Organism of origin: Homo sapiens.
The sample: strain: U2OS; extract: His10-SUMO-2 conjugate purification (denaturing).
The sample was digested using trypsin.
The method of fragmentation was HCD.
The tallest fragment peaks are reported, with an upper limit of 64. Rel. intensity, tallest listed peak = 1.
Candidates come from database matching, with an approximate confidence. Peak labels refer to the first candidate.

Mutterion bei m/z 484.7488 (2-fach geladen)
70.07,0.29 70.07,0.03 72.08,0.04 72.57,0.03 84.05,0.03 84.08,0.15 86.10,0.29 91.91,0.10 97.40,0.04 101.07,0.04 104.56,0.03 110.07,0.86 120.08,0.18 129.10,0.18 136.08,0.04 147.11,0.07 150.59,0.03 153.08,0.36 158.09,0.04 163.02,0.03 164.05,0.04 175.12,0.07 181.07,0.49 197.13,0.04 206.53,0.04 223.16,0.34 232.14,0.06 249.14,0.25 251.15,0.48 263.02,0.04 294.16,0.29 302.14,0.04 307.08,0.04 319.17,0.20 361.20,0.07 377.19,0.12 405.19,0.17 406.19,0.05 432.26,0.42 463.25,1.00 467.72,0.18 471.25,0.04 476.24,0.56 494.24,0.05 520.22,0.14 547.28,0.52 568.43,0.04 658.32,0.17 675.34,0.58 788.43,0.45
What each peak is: 175.12: y1 +R, 232.14: y2 +G, 319.17: y3 +S, 432.26: y4 +L, 547.28: y5 +D, 675.34: y6 +Q, 788.43: y7 +L, 181.07: b1 +[Carbamyl]-H, 294.16: b2 +L, 158.09: y1-NH3, 302.14: y3-NH3, 658.32: y6-NH3, 405.19: b3-NH3, 520.22: b4-NH3, 153.08: a1, 476.24: parent-NH3^2+, 84.05: immonium Q-NH3, 86.10: immonium L/I, 101.07: immonium Q, 110.07: immonium H
Ranked matches:
1. [Carbamyl]-HLQDLSGR	99%
Modified residues: carbamylation on the N-terminus; Mass error: -0.5 ppm; Backbone bonds with an ion: 7 of 7; Neutral mass: 967.483 Da